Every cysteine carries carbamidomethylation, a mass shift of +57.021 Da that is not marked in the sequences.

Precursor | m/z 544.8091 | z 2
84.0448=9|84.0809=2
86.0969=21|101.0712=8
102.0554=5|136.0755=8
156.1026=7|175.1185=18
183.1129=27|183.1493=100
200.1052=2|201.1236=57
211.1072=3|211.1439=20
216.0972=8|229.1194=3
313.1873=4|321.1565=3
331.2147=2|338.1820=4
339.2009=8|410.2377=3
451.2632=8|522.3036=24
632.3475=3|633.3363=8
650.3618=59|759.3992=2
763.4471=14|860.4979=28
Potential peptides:
1. EVPIQALYR (medium, 70%)
2. EVPLQALYR (very low, 20%)
3. EVPIQAIYR (very low, 5%)
Labelled peaks (first sequence): int. PI-CO at 183.1493, y5 at 650.3618, a2 at 201.1236, y7 at 860.4979, y4 at 522.3036, Imm-L/I at 86.0969, int. PI at 211.1439, y1 at 175.1185, y6 at 763.4471, Imm-E-H2O at 84.0448, int. PIQ at 339.2009, y3 at 451.2632, y5-NH3 at 633.3363, Imm-Q at 101.0712, Imm-Y at 136.0755, a1 at 102.0554, int. IQA at 313.1873, y2 at 338.1820, b2-H2O at 211.1072, int. PIQA at 410.2377, y2-NH3 at 321.1565, b2 at 229.1194

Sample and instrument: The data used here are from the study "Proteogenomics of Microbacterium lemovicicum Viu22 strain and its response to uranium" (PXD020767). This sample is of Microbacterium sp. LEw-1055 origin. Sample conditions: strain: Viu22. Proteins were subjected to digestion with trypsin. The experiment used Q Exactive HF as its mass spectrometer.